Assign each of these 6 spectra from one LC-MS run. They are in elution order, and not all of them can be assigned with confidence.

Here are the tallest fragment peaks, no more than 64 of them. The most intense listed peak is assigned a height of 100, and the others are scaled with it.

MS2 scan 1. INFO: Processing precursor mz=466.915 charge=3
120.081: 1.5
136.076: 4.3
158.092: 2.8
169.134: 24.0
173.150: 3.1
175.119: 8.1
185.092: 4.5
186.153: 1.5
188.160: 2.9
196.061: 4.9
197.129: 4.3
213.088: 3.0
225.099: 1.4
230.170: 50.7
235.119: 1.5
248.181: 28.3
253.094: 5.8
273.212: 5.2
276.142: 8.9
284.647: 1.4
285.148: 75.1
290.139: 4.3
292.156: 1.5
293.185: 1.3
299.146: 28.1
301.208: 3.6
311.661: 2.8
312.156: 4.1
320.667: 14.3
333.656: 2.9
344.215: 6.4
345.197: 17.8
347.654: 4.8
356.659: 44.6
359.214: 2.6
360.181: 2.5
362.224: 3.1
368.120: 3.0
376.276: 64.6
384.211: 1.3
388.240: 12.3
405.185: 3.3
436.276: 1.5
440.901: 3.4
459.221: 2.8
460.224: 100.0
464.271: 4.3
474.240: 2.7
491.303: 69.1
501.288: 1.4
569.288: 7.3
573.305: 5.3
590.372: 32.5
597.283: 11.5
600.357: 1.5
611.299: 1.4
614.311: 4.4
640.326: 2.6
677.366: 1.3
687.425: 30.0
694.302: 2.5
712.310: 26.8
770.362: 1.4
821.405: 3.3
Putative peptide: [+229.1629]-DDHDPVDK[+229.1629]
Assignment confidence: 0.99
Modifications: a TMT 6/10/11-plex tag on the N-terminus and a TMT 6/10/11-plex tag on K8
Theoretical neutral mass: 1397.7193 Da
Backbone bonds with an ion: 7 of 7
Cleavage: one end was not made by the enzyme
Explained peaks:
120.081: 1.5 unknown
136.076: 4.3 unknown
158.092: 2.8 unknown
169.134: 24.0 int. PV-CO
173.150: 3.1 unknown
175.119: 8.1 unknown
185.092: 4.5 int. DP-CO
186.153: 1.5 unknown
188.160: 2.9 unknown
196.061: 4.9 unknown
197.129: 4.3 int. PV
213.088: 3.0 int. DP
225.099: 1.4 int. DH-CO
230.170: 50.7 intact tag
235.119: 1.5 unknown
248.181: 28.3 unknown
253.094: 5.8 int. DH
273.212: 5.2 unknown
276.142: 8.9 unknown
284.647: 1.4 unknown
285.148: 75.1 unknown
290.139: 4.3 b3-H2O²⁺
292.156: 1.5 unknown
293.185: 1.3 unknown
299.146: 28.1 b3²⁺
301.208: 3.6 unknown
311.661: 2.8 unknown
312.156: 4.1 int. DPV
320.667: 14.3 unknown
333.656: 2.9 unknown
344.215: 6.4 y4²⁺
345.197: 17.8 b1
347.654: 4.8 b4-H2O²⁺
356.659: 44.6 b4²⁺
359.214: 2.6 unknown
360.181: 2.5 unknown
362.224: 3.1 unknown
368.120: 3.0 int. DHD
376.276: 64.6 y1
384.211: 1.3 unknown
388.240: 12.3 unknown
405.185: 3.3 b5²⁺
436.276: 1.5 unknown
440.901: 3.4 unknown
459.221: 2.8 unknown
460.224: 100.0 b2
464.271: 4.3 unknown
474.240: 2.7 unknown
491.303: 69.1 y2
501.288: 1.4 unknown
569.288: 7.3 a3
573.305: 5.3 unknown
590.372: 32.5 y3
597.283: 11.5 b3
600.357: 1.5 unknown
611.299: 1.4 unknown
614.311: 4.4 unknown
640.326: 2.6 unknown
677.366: 1.3 unknown
687.425: 30.0 y4
694.302: 2.5 b4-H2O
712.310: 26.8 b4
770.362: 1.4 unknown
821.405: 3.3 unknown

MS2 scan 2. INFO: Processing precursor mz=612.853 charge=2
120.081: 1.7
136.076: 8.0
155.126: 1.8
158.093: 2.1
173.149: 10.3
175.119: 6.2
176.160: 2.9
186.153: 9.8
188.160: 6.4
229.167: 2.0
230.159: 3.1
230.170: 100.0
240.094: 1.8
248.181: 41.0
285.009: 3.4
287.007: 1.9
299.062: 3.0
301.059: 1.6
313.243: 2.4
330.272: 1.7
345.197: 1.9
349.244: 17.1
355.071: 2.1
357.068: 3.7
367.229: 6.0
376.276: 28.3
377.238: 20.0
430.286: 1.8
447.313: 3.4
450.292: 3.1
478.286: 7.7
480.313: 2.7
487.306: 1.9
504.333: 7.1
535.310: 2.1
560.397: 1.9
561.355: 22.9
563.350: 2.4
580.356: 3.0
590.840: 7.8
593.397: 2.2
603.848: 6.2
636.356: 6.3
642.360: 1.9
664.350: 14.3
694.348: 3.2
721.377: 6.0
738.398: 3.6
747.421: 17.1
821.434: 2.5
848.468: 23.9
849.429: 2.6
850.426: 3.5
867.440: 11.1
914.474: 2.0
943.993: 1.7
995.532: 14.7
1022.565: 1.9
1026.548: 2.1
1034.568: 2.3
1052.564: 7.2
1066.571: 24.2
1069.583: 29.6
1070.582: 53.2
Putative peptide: [+229.1629]-FTGEGQK[+229.1629]
Assignment confidence: 0.99
Modifications: a TMT 6/10/11-plex tag on the N-terminus and a TMT 6/10/11-plex tag on K7
Theoretical neutral mass: 1223.6916 Da
Backbone bonds with an ion: 6 of 6
Cleavage: one end was not made by the enzyme
Explained peaks:
120.081: 1.7 immonium F
136.076: 8.0 unknown
155.126: 1.8 unknown
158.093: 2.1 unknown
173.149: 10.3 unknown
175.119: 6.2 unknown
176.160: 2.9 unknown
186.153: 9.8 unknown
188.160: 6.4 unknown
229.167: 2.0 unknown
230.159: 3.1 unknown
230.170: 100.0 intact tag
240.094: 1.8 unknown
248.181: 41.0 unknown
285.009: 3.4 unknown
287.007: 1.9 unknown
299.062: 3.0 unknown
301.059: 1.6 unknown
313.243: 2.4 unknown
330.272: 1.7 unknown
345.197: 1.9 unknown
349.244: 17.1 a1
355.071: 2.1 unknown
357.068: 3.7 unknown
367.229: 6.0 unknown
376.276: 28.3 y1
377.238: 20.0 b1
430.286: 1.8 unknown
447.313: 3.4 unknown
450.292: 3.1 a2
478.286: 7.7 b2
480.313: 2.7 unknown
487.306: 1.9 y2-NH3
504.333: 7.1 y2
535.310: 2.1 b3
560.397: 1.9 unknown
561.355: 22.9 y3
563.350: 2.4 unknown
580.356: 3.0 unknown
590.840: 7.8 unknown
593.397: 2.2 unknown
603.848: 6.2 precursor-H2O²⁺
636.356: 6.3 a4
642.360: 1.9 unknown
664.350: 14.3 b4
694.348: 3.2 unknown
721.377: 6.0 b5
738.398: 3.6 unknown
747.421: 17.1 y5
821.434: 2.5 a6
848.468: 23.9 y6
849.429: 2.6 b6
850.426: 3.5 unknown
867.440: 11.1 unknown
914.474: 2.0 unknown
943.993: 1.7 unknown
995.532: 14.7 unknown
1022.565: 1.9 unknown
1026.548: 2.1 unknown
1034.568: 2.3 unknown
1052.564: 7.2 unknown
1066.571: 24.2 unknown
1069.583: 29.6 unknown
1070.582: 53.2 unknown

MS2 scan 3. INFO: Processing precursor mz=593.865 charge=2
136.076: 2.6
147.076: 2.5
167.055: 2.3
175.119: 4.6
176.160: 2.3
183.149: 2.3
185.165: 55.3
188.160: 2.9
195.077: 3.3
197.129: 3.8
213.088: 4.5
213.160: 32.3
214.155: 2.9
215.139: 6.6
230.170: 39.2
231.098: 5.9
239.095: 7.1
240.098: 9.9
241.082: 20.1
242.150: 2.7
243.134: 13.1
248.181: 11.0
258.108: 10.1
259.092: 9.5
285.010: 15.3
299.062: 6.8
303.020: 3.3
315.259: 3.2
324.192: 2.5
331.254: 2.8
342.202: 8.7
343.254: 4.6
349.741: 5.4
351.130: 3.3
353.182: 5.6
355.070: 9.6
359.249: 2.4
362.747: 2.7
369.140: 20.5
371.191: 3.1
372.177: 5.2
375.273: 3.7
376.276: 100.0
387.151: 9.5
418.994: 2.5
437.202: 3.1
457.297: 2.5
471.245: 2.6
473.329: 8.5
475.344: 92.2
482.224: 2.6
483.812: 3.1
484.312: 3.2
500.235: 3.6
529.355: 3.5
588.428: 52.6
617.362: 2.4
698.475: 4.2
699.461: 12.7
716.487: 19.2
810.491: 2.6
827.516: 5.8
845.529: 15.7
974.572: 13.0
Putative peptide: VLEEQLVK[+229.1629]
Assignment confidence: 0.99
Modifications: a TMT 6/10/11-plex tag on K8
Theoretical neutral mass: 1185.7172 Da
Backbone bonds with an ion: 6 of 7
Explained peaks:
136.076: 2.6 unknown
147.076: 2.5 unknown
167.055: 2.3 unknown
175.119: 4.6 unknown
176.160: 2.3 unknown
183.149: 2.3 unknown
185.165: 55.3 a2
188.160: 2.9 unknown
195.077: 3.3 unknown
197.129: 3.8 unknown
213.088: 4.5 unknown
213.160: 32.3 b2
214.155: 2.9 int. QL-CO
215.139: 6.6 int. LE-CO
230.170: 39.2 intact tag
231.098: 5.9 int. EE-CO
239.095: 7.1 unknown
240.098: 9.9 int. EQ-H2O
241.082: 20.1 int. EE-H2O
242.150: 2.7 int. QL
243.134: 13.1 int. LE
248.181: 11.0 unknown
258.108: 10.1 int. EQ
259.092: 9.5 int. EE
285.010: 15.3 unknown
299.062: 6.8 unknown
303.020: 3.3 unknown
315.259: 3.2 unknown
324.192: 2.5 b3-H2O
331.254: 2.8 unknown
342.202: 8.7 b3
343.254: 4.6 unknown
349.741: 5.4 unknown
351.130: 3.3 unknown
353.182: 5.6 int. EQL-H2O
355.070: 9.6 unknown
359.249: 2.4 y1-NH3
362.747: 2.7 unknown
369.140: 20.5 int. EEQ-H2O
371.191: 3.1 int. EQL
372.177: 5.2 int. LEE
375.273: 3.7 unknown
376.276: 100.0 y1
387.151: 9.5 int. EEQ
418.994: 2.5 unknown
437.202: 3.1 unknown
457.297: 2.5 unknown
471.245: 2.6 b4
473.329: 8.5 unknown
475.344: 92.2 y2
482.224: 2.6 unknown
483.812: 3.1 unknown
484.312: 3.2 unknown
500.235: 3.6 int. LEEQ
529.355: 3.5 unknown
588.428: 52.6 y3
617.362: 2.4 unknown
698.475: 4.2 y4-H2O
699.461: 12.7 y4-NH3
716.487: 19.2 y4
810.491: 2.6 unknown
827.516: 5.8 y5-H2O
845.529: 15.7 y5
974.572: 13.0 y6

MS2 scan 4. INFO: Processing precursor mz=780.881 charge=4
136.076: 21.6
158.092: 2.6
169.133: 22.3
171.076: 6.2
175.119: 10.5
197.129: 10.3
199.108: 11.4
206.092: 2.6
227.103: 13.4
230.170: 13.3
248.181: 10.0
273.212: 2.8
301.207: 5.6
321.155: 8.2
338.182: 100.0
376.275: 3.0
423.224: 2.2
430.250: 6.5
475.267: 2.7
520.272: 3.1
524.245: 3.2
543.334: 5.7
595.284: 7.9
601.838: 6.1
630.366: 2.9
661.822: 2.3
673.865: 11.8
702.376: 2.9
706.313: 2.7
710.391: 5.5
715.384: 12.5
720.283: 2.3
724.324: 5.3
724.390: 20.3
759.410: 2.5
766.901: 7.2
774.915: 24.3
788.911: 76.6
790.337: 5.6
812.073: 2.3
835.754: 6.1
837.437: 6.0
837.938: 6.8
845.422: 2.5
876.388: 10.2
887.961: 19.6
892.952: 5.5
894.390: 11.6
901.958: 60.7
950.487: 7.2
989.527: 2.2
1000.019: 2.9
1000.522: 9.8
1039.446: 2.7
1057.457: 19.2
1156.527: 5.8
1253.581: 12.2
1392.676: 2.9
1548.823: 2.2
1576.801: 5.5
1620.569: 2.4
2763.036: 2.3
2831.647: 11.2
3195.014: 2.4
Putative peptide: [+229.1629]-AELSYRGPVSGTEPEPVYSM[+15.9949]EAADYR with an M+1 precursor
Assignment confidence: 0.90
Modifications: a TMT 6/10/11-plex tag on the N-terminus and oxidation on M20
Theoretical neutral mass: 3118.4756 Da
Backbone bonds with an ion: 18 of 25
Explained peaks:
136.076: 21.6 immonium Y
158.092: 2.6 y1-NH3
169.133: 22.3 int. PV-CO
171.076: 6.2 unknown
175.119: 10.5 y1
197.129: 10.3 int. PV
199.108: 11.4 int. EP-CO
206.092: 2.6 unknown
227.103: 13.4 int. EP
230.170: 13.3 intact tag
248.181: 10.0 unknown
273.212: 2.8 a1
301.207: 5.6 b1
321.155: 8.2 y2-NH3
338.182: 100.0 y2
376.275: 3.0 unknown
423.224: 2.2 int. PEPV
430.250: 6.5 b2
475.267: 2.7 b6²⁺
520.272: 3.1 unknown
524.245: 3.2 y4
543.334: 5.7 b3
595.284: 7.9 y5
601.838: 6.1 b9²⁺
630.366: 2.9 b4
661.822: 2.3 unknown
673.865: 11.8 b11²⁺
702.376: 2.9 unknown
706.313: 2.7 y6-H2O
710.391: 5.5 unknown
715.384: 12.5 b12-H2O²⁺
720.283: 2.3 unknown
724.324: 5.3 y6
724.390: 20.3 b12²⁺
759.410: 2.5 unknown
766.901: 7.2 unknown
774.915: 24.3 unknown
788.911: 76.6 b13²⁺
790.337: 5.6 unknown
812.073: 2.3 unknown
835.754: 6.1 unknown
837.437: 6.0 b14²⁺
837.938: 6.8 b14²⁺ iso1
845.422: 2.5 unknown
876.388: 10.2 unknown
887.961: 19.6 unknown
892.952: 5.5 b15-H2O²⁺
894.390: 11.6 y8-CH4SO
901.958: 60.7 b15²⁺
950.487: 7.2 b16²⁺
989.527: 2.2 b7-NH3
1000.019: 2.9 b17²⁺
1000.522: 9.8 b17²⁺ iso1
1039.446: 2.7 unknown
1057.457: 19.2 y9-CH4SO
1156.527: 5.8 y10-CH4SO
1253.581: 12.2 y11-CH4SO
1392.676: 2.9 unknown
1548.823: 2.2 a13
1576.801: 5.5 b13
1620.569: 2.4 unknown
2763.036: 2.3 unknown
2831.647: 11.2 unknown
3195.014: 2.4 unknown

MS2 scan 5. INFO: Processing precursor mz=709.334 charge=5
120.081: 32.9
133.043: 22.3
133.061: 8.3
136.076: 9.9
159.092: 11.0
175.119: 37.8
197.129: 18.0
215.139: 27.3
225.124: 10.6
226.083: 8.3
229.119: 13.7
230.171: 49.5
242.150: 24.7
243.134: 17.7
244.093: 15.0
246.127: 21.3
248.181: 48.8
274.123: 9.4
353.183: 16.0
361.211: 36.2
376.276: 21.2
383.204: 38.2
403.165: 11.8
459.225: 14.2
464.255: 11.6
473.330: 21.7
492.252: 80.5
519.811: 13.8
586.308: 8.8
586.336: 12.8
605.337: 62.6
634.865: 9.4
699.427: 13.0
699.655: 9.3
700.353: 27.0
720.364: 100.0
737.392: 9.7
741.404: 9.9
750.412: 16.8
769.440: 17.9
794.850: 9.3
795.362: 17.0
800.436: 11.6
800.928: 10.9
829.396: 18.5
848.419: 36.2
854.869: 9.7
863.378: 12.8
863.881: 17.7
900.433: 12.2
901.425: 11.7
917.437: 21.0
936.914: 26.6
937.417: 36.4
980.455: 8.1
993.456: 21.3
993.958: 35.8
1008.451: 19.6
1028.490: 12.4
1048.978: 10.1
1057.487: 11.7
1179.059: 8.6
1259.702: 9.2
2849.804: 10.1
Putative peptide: [+229.1629]-MMLDQC[+57.0215]LELQLFHRDC[+57.0215]EQAENWM[+15.9949]AAR with an M+2 precursor
Assignment confidence: 0.80
Explained peaks:
120.081: 32.9 immonium F
133.043: 22.3 immonium C(cam)
133.061: 8.3 unknown
136.076: 9.9 unknown
159.092: 11.0 immonium W
175.119: 37.8 y1
197.129: 18.0 unknown
215.139: 27.3 unknown
225.124: 10.6 unknown
226.083: 8.3 unknown
229.119: 13.7 unknown
230.171: 49.5 intact tag
242.150: 24.7 unknown
243.134: 17.7 unknown
244.093: 15.0 unknown
246.127: 21.3 unknown
248.181: 48.8 unknown
274.123: 9.4 unknown
353.183: 16.0 unknown
361.211: 36.2 b1
376.276: 21.2 unknown
383.204: 38.2 unknown
403.165: 11.8 int. C[+57.0215]LE
459.225: 14.2 unknown
464.255: 11.6 a2
473.330: 21.7 unknown
492.252: 80.5 b2
519.811: 13.8 unknown
586.308: 8.8 y5-CH4SO
586.336: 12.8 unknown
605.337: 62.6 b3
634.865: 9.4 unknown
699.427: 13.0 unknown
699.655: 9.3 unknown
700.353: 27.0 y6-CH4SO
720.364: 100.0 b4
737.392: 9.7 unknown
741.404: 9.9 unknown
750.412: 16.8 unknown
769.440: 17.9 unknown
794.850: 9.3 unknown
795.362: 17.0 unknown
800.436: 11.6 unknown
800.928: 10.9 unknown
829.396: 18.5 y7-CH4SO
848.419: 36.2 b5
854.869: 9.7 unknown
863.378: 12.8 unknown
863.881: 17.7 unknown
900.433: 12.2 y8-CH4SO
901.425: 11.7 unknown
917.437: 21.0 unknown
936.914: 26.6 unknown
937.417: 36.4 unknown
980.455: 8.1 a6
993.456: 21.3 unknown
993.958: 35.8 unknown
1008.451: 19.6 b6
1028.490: 12.4 y9-CH4SO
1048.978: 10.1 unknown
1057.487: 11.7 unknown
1179.059: 8.6 unknown
1259.702: 9.2 unknown
2849.804: 10.1 unknown

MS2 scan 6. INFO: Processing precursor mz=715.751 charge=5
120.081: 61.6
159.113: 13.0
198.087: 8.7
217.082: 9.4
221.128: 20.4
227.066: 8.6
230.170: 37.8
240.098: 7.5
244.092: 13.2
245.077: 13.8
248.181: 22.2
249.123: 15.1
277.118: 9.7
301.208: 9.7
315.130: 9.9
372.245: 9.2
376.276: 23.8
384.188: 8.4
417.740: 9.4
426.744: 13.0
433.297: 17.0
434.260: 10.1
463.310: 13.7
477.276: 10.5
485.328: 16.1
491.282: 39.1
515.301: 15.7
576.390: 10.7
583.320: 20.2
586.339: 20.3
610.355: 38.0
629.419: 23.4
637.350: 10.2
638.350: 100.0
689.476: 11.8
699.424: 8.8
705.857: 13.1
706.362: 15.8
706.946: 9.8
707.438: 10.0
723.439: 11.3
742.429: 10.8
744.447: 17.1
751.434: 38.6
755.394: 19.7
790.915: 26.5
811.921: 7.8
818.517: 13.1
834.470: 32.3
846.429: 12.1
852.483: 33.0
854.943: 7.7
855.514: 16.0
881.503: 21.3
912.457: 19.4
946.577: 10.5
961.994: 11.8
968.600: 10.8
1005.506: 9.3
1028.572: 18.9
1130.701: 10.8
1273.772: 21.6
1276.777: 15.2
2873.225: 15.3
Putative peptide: [+229.1629]-GFGFITFEDEQSVDQAVNMHFHDIM[+15.9949]GK[+229.1629] with an M+1 precursor
Assignment confidence: 0.50
Other candidates: [+229.1629]-GFGFITFEDEQSVDQAVNM[+15.9949]HFHDIMGK[+229.1629] with an M+1 precursor - 0.35
Explained peaks for the leading candidate:
120.081: 61.6 immonium F
159.113: 13.0 unknown
198.087: 8.7 unknown
217.082: 9.4 unknown
221.128: 20.4 unknown
227.066: 8.6 unknown
230.170: 37.8 intact tag
240.098: 7.5 unknown
244.092: 13.2 unknown
245.077: 13.8 unknown
248.181: 22.2 unknown
249.123: 15.1 unknown
277.118: 9.7 unknown
301.208: 9.7 unknown
315.130: 9.9 int. DQA
372.245: 9.2 unknown
376.276: 23.8 y1
384.188: 8.4 unknown
417.740: 9.4 unknown
426.744: 13.0 unknown
433.297: 17.0 y2
434.260: 10.1 b2
463.310: 13.7 unknown
477.276: 10.5 unknown
485.328: 16.1 unknown
491.282: 39.1 b3
515.301: 15.7 unknown
576.390: 10.7 unknown
583.320: 20.2 unknown
586.339: 20.3 unknown
610.355: 38.0 a4
629.419: 23.4 y4-CH4SO
637.350: 10.2 unknown
638.350: 100.0 b4
689.476: 11.8 unknown
699.424: 8.8 unknown
705.857: 13.1 unknown
706.362: 15.8 unknown
706.946: 9.8 unknown
707.438: 10.0 unknown
723.439: 11.3 a5
742.429: 10.8 unknown
744.447: 17.1 y5-CH4SO
751.434: 38.6 b5
755.394: 19.7 unknown
790.915: 26.5 unknown
811.921: 7.8 unknown
818.517: 13.1 unknown
834.470: 32.3 b6-H2O
846.429: 12.1 unknown
852.483: 33.0 b6
854.943: 7.7 unknown
855.514: 16.0 unknown
881.503: 21.3 y6-CH4SO
912.457: 19.4 unknown
946.577: 10.5 unknown
961.994: 11.8 unknown
968.600: 10.8 unknown
1005.506: 9.3 unknown
1028.572: 18.9 y7-CH4SO
1130.701: 10.8 unknown
1273.772: 21.6 unknown
1276.777: 15.2 unknown
2873.225: 15.3 unknown

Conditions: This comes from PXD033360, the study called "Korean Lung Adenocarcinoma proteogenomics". Material from Homo sapiens was analysed. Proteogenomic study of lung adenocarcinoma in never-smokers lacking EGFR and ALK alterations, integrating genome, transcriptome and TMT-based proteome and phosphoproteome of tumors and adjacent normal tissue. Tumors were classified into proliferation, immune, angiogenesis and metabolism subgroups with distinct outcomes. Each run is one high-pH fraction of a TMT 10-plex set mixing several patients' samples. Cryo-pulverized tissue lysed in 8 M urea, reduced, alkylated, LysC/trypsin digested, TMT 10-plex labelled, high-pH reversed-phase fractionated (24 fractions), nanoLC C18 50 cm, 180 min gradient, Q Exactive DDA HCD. Recorded for this sample: material: lung tissue; clinical group: never-smoker lung adenocarcinoma without EGFR or ALK alteration; extract: tryptic peptides, high-pH reversed-phase fraction, global proteome; fraction: 23. The protein sample was treated with trypsin for digestion. Note that the data were acquired on Q Exactive with HCD fragmentation.